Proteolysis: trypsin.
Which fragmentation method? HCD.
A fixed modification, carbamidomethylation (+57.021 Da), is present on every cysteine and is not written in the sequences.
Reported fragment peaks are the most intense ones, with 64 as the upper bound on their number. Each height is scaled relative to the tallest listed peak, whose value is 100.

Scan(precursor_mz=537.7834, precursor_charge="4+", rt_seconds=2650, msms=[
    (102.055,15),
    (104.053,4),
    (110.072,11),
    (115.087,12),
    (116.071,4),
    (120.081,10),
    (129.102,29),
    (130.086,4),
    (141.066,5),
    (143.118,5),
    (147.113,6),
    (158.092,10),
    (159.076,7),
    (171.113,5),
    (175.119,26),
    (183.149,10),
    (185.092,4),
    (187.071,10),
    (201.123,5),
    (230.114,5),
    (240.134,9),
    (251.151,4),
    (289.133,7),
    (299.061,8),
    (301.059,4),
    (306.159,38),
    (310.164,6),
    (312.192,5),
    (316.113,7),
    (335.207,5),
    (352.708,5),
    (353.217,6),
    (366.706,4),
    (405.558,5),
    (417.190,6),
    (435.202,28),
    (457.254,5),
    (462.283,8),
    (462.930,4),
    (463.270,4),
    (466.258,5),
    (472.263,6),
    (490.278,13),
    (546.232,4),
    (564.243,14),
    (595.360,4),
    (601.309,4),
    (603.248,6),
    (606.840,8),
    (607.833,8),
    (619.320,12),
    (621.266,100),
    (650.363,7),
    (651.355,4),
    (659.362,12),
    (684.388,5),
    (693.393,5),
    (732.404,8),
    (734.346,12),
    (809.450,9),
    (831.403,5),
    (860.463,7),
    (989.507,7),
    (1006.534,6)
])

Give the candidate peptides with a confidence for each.
[-17.0265]-QKLHELQEKLSPLGEEMR [confident]

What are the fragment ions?
  175.119 y1
  306.159 y2
  435.202 y3
  564.243 y4
  621.266 y5
  734.346 y6
  831.403 y7
  240.134 b2
  353.217 b3
  490.278 b4
  619.320 b5
  310.164 b5²⁺
  732.404 b6
  366.706 b6²⁺
  860.463 b7
  989.507 b8
  659.362 b11²⁺
  472.263 b12³⁺
  158.092 y1-NH3
  289.133 y2-NH3
  417.190 y3-H2O
  546.232 y4-H2O
  335.207 b3-H2O
  601.309 b5-H2O
  606.840 b10-H2O²⁺
  650.363 b11-H2O²⁺
  462.283 a4
  143.118 internal LG-CO
  159.076 internal GE-CO
  171.113 internal LG
  185.092 internal SP
  187.071 internal GE
  201.123 internal LS
  251.151 internal LH
  316.113 internal GEE
  102.055 immonium E
  104.053 immonium M
  110.072 immonium H

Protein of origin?
Apolipoprotein A-I (APOA1, P02647), residues 156 to 173.

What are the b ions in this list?
b2, b3, b4, b5, b6, b7, b8, b11 and b12.